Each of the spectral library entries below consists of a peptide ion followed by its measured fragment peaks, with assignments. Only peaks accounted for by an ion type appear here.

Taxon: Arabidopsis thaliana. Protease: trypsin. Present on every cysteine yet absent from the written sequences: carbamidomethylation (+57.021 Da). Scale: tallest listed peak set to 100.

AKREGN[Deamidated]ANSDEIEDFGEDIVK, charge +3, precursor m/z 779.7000
202.081[30] int. NS, 217.081[11] int. DE-CO, 245.076[10] int. DE, 246.180[14] y2, 359.264[14] y3,
474.292[13] y4, 522.738[38] b10^2+, 578.749[10] b11-NH3^2+, 587.257[52] b11^2+, 643.800[14] b12^2+,
657.329[35] b6, 660.355[38] y6, 708.325[13] b13^2+, 728.366[21] b7, 765.837[11] b14^2+,
807.427[36] y7, 842.408[12] b8, 922.449[69] y8, 989.915[10] b18^2+, 1033.483[15] y9-H2O,
1044.471[22] b10, 1051.491[100] y9, 1164.573[26] y10, 1173.511[38] b11, 1293.630[10] y11
Confidence: 0.95